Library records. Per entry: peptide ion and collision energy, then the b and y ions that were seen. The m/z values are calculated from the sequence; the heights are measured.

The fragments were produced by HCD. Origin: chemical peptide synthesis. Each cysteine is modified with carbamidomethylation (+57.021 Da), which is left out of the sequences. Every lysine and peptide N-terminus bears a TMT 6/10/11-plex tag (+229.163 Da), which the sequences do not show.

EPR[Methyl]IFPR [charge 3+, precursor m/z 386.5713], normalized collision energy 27
175.119/3% [y1]
272.172/2% [y2]
313.695/3% [b3++]
359.213/41% [b1]
370.237/2% [b4++]
400.250/100% [y6++]
419.240/3% [y3]
443.771/6% [b5++]
492.297/1% [b6++]
532.324/4% [y4]

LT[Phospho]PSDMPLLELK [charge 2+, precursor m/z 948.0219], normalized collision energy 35
343.254/24% [b1]
376.276/35% [y1]
489.360/31% [y2]
524.268/31% [b2]
618.402/18% [y3]
731.486/13% [y4]
823.380/18% [b5]
941.623/32% [y6]
954.421/5% [b6]
1072.664/38% [y7]
1187.691/8% [y8]
1274.723/5% [y9]
1371.776/100% [y10]
1406.684/3% [b10]

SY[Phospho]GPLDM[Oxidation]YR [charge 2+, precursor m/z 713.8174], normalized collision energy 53
175.119/100% [y1]
317.202/56% [b1]
338.182/31% [y2]
560.232/21% [b2]
617.253/68% [b3]
714.306/3% [b4]
827.390/4% [b5]
942.417/6% [b6]